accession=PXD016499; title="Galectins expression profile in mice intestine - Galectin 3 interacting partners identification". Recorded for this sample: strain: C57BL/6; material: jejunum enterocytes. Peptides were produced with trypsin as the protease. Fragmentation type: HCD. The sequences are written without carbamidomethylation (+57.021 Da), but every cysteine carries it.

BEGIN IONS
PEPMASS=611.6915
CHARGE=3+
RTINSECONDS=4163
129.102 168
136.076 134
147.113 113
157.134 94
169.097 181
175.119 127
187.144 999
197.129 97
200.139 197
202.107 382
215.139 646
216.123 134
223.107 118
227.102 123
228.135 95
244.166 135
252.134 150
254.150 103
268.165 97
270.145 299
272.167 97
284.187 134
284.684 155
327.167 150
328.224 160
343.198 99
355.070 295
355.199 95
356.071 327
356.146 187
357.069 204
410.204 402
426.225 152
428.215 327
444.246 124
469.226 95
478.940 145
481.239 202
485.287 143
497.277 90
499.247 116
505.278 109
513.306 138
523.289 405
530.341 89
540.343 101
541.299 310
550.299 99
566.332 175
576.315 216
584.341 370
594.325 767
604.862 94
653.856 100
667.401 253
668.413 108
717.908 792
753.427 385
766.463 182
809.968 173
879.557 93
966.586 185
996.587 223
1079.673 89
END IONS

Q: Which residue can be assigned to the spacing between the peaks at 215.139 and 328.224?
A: Difference 113.085, in line with leucine or isoleucine (L/I) (residue mass 113.084).

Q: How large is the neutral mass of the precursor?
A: 1832.053 Da, the result of (m/z minus 1.00728) times 3.

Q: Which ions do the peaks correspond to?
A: 147.113 (y1+), 530.341 (y4+), 667.401 (y5+), 766.463 (y6+), 879.557 (y7+), 966.586 (y8+), 1079.673 (y9+), 540.343 (y9++), 604.862 (y10++), 717.908 (y12++), 753.427 (y13++), 809.968 (y14++), 215.139 (b2+), 328.224 (b3+), 129.102 (y1-H2O+), 200.139 (y3-NH3++), 197.129 (b2-H2O+), 187.144 (a2+), 356.146 (internal PEE)

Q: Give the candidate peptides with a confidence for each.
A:
1. TLIAPEELSLVHNLRK 99%

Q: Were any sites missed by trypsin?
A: missed=1; after R15.

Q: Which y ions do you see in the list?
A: y1, y4, y5, y6, y7, y8, y9, y10, y12, y13 and y14.

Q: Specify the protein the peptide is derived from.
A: Small ribosomal subunit protein mS29 (Dap3, Q9ER88), residues 273 to 288.